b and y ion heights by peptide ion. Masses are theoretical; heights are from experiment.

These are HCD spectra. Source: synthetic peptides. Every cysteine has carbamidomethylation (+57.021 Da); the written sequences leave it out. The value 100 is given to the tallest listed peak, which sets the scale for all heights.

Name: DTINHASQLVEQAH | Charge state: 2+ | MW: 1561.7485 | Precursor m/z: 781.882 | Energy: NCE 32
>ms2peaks
* [156.077]=100 <y1>
* [217.082]=8 <b2>
* [227.114]=35 <y2>
* [330.166]=3 <b3>
* [355.172]=10 <y3>
* [434.201]=2 <b8^2+>
* [444.209]=3 <b4>
* [484.215]=17 <y4>
* [490.743]=7 <b9^2+>
* [540.278]=2 <b10^2+>
* [560.281]=12 <y10^2+>
* [581.268]=19 <b5>
* [583.283]=10 <y5>
* [604.799]=2 <b11^2+>
* [617.302]=12 <y11^2+>
* [652.305]=20 <b6>
* [673.844]=2 <y12^2+>
* [696.367]=5 <y6>
* [704.347]=2 <b13^2+>
* [724.368]=3 <y13^2+>
* [739.337]=8 <b7>
* [824.426]=2 <y7>
* [867.396]=14 <b8>
* [911.458]=17 <y8>
* [980.480]=24 <b9>
* [982.495]=17 <y9>
* [1079.548]=15 <b10>
* [1119.554]=8 <y10>
* [1208.591]=8 <b11>
* [1233.597]=3 <y11>
* [1336.649]=5 <b12>
* [1407.686]=4 <b13>

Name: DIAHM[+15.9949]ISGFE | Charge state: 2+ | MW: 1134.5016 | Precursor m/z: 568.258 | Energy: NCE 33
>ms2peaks
* [148.060]=100 <y1>
* [229.118]=9 <b2>
* [295.129]=37 <y2>
* [352.150]=3 <y3>
* [392.687]=3 <b7^2+>
* [421.197]=4 <b8^2+>
* [437.214]=29 <b4>
* [439.182]=3 <y4>
* [584.250]=48 <b5>
* [697.334]=29 <b6>
* [784.366]=15 <b7>
* [841.387]=38 <b8>
* [907.398]=3 <y8>
* [988.456]=10 <b9>

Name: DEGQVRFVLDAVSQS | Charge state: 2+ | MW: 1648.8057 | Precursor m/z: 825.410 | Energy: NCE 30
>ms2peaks
* [106.050]=3 <y1>
* [234.108]=36 <y2>
* [245.077]=16 <b2>
* [302.098]=3 <b3>
* [321.140]=52 <y3>
* [416.701]=3 <b7^2+>
* [420.209]=6 <y4>
* [430.157]=12 <b4>
* [466.235]=12 <b8^2+>
* [491.246]=3 <y5>
* [522.777]=7 <b9^2+>
* [529.225]=4 <b5>
* [580.291]=41 <b10^2+>
* [615.809]=35 <b11^2+>
* [665.344]=6 <b12^2+>
* [685.326]=12 <b6>
* [708.859]=7 <b13^2+>
* [719.357]=3 <y7>
* [832.395]=10 <b7>
* [931.463]=33 <b8>
* [1044.547]=36 <b9>
* [1121.595]=4 <y10>
* [1159.574]=71 <b10>
* [1220.663]=3 <y11>
* [1230.611]=90 <b11>
* [1329.680]=100 <b12>
* [1416.712]=28 <b13>

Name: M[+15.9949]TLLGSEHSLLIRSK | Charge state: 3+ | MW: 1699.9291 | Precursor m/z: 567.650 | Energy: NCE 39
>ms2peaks
* [147.113]=19 <y1>
* [234.145]=9 <y2>
* [249.090]=58 <b2>
* [252.169]=4 <y4^2+>
* [362.174]=19 <b3>
* [390.246]=22 <y3>
* [408.769]=2 <y7^2+>
* [475.258]=2 <b4>
* [477.298]=34 <y8^2+>
* [503.330]=27 <y4>
* [541.819]=6 <y9^2+>
* [543.268]=2 <b10^2+>
* [585.336]=13 <y10^2+>
* [613.846]=71 <y11^2+>
* [616.414]=44 <y5>
* [619.312]=2 <b6>
* [670.388]=64 <y12^2+>
* [726.930]=18 <y13^2+>
* [729.498]=46 <y6>
* [777.454]=3 <y14^2+>
* [816.530]=100 <y7>
* [953.589]=32 <y8>
* [1082.632]=7 <y9>
* [1169.664]=5 <y10>
* [1226.685]=18 <y11>
* [1339.769]=4 <y12>

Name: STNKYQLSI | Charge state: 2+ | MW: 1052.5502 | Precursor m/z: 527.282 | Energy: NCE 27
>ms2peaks
* [132.102]=37 <y1>
* [189.087]=25 <b2>
* [219.134]=100 <y2>
* [303.130]=2 <b3>
* [332.218]=9 <y3>
* [361.677]=20 <b6^2+>
* [418.219]=9 <b7^2+>
* [431.225]=8 <b4>
* [460.277]=2 <y4>
* [461.735]=13 <b8^2+>
* [483.766]=1 <y8^2+>
* [594.288]=10 <b5>
* [623.340]=2 <y5>
* [722.347]=49 <b6>
* [751.435]=7 <y6>
* [835.431]=54 <b7>
* [865.478]=29 <y7>
* [922.463]=18 <b8>

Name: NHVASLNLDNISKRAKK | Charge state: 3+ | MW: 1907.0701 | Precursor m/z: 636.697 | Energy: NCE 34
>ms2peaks
* [147.113]=14 <y1>
* [252.109]=100 <b2>
* [275.208]=2 <y2>
* [346.245]=3 <y3>
* [351.178]=35 <b3>
* [359.240]=1 <y6^2+>
* [415.782]=2 <y7^2+>
* [422.215]=7 <b4>
* [425.233]=2 <b8^2+>
* [472.804]=15 <y8^2+>
* [502.346]=4 <y4>
* [509.247]=5 <b5>
* [530.317]=4 <y9^2+>
* [586.859]=4 <y10^2+>
* [622.331]=4 <b6>
* [630.441]=3 <y5>
* [643.881]=6 <y11^2+>
* [700.423]=7 <y12^2+>
* [717.473]=22 <y6>
* [736.374]=9 <b7>
* [743.939]=22 <y13^2+>
* [779.457]=75 <y14^2+>
* [828.991]=67 <y15^2+>
* [830.557]=5 <y7>
* [849.458]=2 <b8>
* [881.490]=3 <b16^2+>
* [964.485]=5 <b9>
* [1059.627]=8 <y9>
* [1078.528]=3 <b10>
* [1172.711]=2 <y10>
* [1286.754]=2 <y11>

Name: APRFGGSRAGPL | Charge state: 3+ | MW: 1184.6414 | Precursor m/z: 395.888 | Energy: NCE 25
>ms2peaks
* [229.155]=3 <y2>
* [415.225]=2 <b8^2+>
* [479.254]=100 <b10^2+>
* [509.283]=7 <y10^2+>
* [527.781]=2 <b11^2+>
* [557.809]=58 <y11^2+>
* [600.346]=1 <y6>
* [657.368]=1 <y7>

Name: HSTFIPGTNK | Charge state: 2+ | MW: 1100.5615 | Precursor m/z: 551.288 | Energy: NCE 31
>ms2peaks
* [147.113]=10 <y1>
* [225.098]=45 <b2>
* [261.156]=15 <y2>
* [326.146]=5 <b3>
* [362.203]=5 <y3>
* [419.225]=4 <y4>
* [473.214]=13 <b4>
* [516.278]=100 <y5>
* [586.298]=33 <b5>
* [629.362]=8 <y6>
* [740.373]=3 <b7>
* [776.430]=7 <y7>
* [841.420]=3 <b8>
* [877.478]=21 <y8>
* [955.463]=3 <b9>
* [964.510]=24 <y9>

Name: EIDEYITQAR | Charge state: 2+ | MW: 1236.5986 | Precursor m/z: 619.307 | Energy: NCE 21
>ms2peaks
* [175.119]=7 <y1>
* [243.134]=26 <b2>
* [246.156]=18 <y2>
* [358.161]=6 <b3>
* [374.215]=20 <y3>
* [376.208]=3 <y6^2+>
* [440.730]=2 <y7^2+>
* [475.262]=100 <y4>
* [487.203]=12 <b4>
* [498.243]=7 <y8^2+>
* [554.785]=2 <y9^2+>
* [588.346]=75 <y5>
* [650.267]=14 <b5>
* [751.410]=55 <y6>
* [763.351]=8 <b6>
* [864.399]=2 <b7>
* [880.452]=15 <y7>
* [992.457]=2 <b8>
* [995.479]=58 <y8>
* [1063.494]=1 <b9>

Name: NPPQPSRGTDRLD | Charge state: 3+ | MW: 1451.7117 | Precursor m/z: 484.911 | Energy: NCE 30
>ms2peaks
* [212.103]=4 <b2>
* [403.230]=2 <y3>
* [508.760]=35 <y9^2+>
* [572.789]=12 <y10^2+>
* [603.802]=3 <b11^2+>
* [621.315]=100 <y11^2+>
* [669.842]=5 <y12^2+>
* [676.326]=1 <y6>